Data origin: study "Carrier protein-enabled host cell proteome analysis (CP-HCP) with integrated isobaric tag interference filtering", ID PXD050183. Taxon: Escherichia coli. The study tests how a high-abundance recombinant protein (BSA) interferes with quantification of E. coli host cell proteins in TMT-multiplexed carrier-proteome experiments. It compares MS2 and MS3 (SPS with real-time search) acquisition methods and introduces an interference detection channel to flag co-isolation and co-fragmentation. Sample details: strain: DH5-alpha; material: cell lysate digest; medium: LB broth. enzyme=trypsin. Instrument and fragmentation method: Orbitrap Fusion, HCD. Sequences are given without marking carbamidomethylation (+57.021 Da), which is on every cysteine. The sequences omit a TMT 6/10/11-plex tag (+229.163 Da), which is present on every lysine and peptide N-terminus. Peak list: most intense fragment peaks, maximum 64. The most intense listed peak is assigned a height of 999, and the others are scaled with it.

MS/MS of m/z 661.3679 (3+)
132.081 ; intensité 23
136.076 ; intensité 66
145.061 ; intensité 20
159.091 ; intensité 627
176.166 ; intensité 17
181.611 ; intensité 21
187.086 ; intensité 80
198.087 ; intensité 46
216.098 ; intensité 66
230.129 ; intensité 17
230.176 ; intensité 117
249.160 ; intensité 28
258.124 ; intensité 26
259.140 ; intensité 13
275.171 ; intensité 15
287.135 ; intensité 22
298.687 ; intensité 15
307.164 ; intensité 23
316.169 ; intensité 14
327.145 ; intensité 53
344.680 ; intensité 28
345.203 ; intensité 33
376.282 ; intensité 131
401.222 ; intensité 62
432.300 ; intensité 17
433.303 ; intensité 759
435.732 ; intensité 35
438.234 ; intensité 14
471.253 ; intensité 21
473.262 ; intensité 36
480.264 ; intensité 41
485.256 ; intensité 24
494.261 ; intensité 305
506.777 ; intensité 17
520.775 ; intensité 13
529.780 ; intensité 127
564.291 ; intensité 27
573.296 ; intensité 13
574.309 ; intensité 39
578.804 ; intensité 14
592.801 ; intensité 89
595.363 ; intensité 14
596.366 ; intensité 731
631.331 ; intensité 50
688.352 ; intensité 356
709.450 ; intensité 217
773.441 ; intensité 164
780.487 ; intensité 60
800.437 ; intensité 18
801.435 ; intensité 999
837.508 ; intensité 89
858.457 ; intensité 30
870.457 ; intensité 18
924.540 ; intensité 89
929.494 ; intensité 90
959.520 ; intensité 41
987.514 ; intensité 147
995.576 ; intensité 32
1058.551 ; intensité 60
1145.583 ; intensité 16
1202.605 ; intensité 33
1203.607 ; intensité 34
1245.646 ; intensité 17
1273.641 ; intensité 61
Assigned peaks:
376.282,y1 +K
433.303,y2 +G
596.366,y3 +Y
298.687,y3++
709.450,y4 +L
780.487,y5 +A
837.508,y6 +G
924.540,y7 +S
995.576,y8 +A
345.203,b1 +D
473.262,b2 +Q
574.309,b3 +T
631.331,b4 +G
688.352,b5 +G
801.435,b6 +L
987.514,b7 +W
1058.551,b8 +A
1145.583,b9 +S
1202.605,b10 +G
1273.641,b11 +A
773.441,a6
959.520,a7
1245.646,a11
145.061,internal SG
198.087,internal TGG-H2O
216.098,internal TGG
230.129,internal WA-CO
258.124,internal WA
287.135,internal QTG
136.076,imm. Y
159.091,imm. W
1203.607,b10 M+1
Best match: DQTGGLWASGALYGK [99%]
Modified residues: only the fixed ones; Elemental formula: C84[13C]8H142N20[15N]2O26; Mass error: +7.3 ppm; Matched intensity: 78%; Backbone bonds with an ion: 14 of 14; Precursor neutral mass: 1981.082 Da